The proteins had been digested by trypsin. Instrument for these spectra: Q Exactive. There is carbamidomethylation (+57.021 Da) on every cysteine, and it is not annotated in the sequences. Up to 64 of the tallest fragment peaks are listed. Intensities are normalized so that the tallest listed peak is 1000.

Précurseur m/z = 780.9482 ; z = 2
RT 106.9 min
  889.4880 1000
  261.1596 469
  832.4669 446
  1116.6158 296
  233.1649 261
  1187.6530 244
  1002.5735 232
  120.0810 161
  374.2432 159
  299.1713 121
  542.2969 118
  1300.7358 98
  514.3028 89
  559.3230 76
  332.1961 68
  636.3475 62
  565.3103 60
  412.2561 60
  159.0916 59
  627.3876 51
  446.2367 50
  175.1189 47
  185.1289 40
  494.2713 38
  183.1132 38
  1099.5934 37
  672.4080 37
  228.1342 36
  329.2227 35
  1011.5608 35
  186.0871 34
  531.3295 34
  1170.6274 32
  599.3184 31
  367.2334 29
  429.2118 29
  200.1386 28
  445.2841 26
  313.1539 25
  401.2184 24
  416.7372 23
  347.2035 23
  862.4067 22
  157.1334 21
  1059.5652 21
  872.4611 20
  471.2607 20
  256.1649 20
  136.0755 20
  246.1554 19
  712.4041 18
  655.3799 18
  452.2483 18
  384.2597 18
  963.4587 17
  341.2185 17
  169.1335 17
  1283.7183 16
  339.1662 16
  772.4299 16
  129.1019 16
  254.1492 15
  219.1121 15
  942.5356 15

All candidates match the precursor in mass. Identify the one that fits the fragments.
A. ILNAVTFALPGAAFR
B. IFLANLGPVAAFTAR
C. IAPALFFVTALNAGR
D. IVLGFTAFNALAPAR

Answer B: IFLANLGPVAAFTAR.

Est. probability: 99%
Peak annotations: y1 at 175.1189, y2 at 246.1554, y3 at 347.2035, y4 at 494.2713, y5 at 565.3103, y6 at 636.3475, y8 at 832.4669, y8^2 at 416.7372, y9 at 889.4880, y10 at 1002.5735, y11 at 1116.6158, y12 at 1187.6530, y13 at 1300.7358, b2 at 261.1596, b3 at 374.2432, b4 at 445.2841, b5 at 559.3230, b6 at 672.4080, y9-NH3 at 872.4611, y11-NH3 at 1099.5934, y12-NH3 at 1170.6274, y13-NH3 at 1283.7183, b5-NH3 at 542.2969, b6-NH3 at 655.3799, b7-NH3 at 712.4041, a2 at 233.1649, a5 at 531.3295, p-NH3^2 at 772.4299, LA-CO internal at 157.1334, LA internal at 185.1289, AN internal at 186.0871, NL-CO internal at 200.1386, AF internal at 219.1121, NL internal at 228.1342, GPV internal at 254.1492, LAN internal at 299.1713, FLA internal at 332.1961, LGPV internal at 367.2334, LANL internal at 412.2561, FLAN internal at 446.2367, imm(F) at 120.0810